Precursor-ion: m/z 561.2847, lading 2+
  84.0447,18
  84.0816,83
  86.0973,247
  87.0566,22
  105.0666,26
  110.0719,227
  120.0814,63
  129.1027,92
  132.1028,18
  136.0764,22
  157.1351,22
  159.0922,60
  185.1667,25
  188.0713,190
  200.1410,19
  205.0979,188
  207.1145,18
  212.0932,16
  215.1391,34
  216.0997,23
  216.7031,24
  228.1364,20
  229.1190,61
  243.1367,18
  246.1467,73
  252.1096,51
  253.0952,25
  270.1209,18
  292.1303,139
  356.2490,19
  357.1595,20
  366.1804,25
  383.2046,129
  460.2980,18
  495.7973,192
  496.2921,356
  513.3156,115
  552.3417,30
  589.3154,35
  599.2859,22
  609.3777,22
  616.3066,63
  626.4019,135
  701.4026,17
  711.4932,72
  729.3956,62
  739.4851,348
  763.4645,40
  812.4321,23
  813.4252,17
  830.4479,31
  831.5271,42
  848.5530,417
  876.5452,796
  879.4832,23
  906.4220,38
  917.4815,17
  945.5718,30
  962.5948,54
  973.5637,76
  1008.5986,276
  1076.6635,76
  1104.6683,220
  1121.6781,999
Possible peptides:
1. KTNSNAITSW, fairly confident
Calculated monoisotopic mass: 1120.5513 Da; Precursor error: +3.2 ppm; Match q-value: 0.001; Species: Homo sapiens; Residues the ladder does not order: K1-A6
Annotated peaks: 86.10 (immonium L/I); 205.10 (y1); 292.13 (y2); 84.08 (immonium K-NH3); 616.31 (b6); 729.40 (b7); 159.09 (immonium W); 830.45 (b8); 812.43 (b8-H2O); 599.29 (b6-NH3); 87.06 (immonium N); 701.40 (a7); 813.43 (b8-NH3); 917.48 (b9)

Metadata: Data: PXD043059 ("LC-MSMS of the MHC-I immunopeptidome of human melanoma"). The origin of the sample is Homo sapiens. The sample: extract: MHC class I immunoprecipitated peptides. Protease treatment was omitted before the peptides were measured. Instrument of acquisition: orbitrap.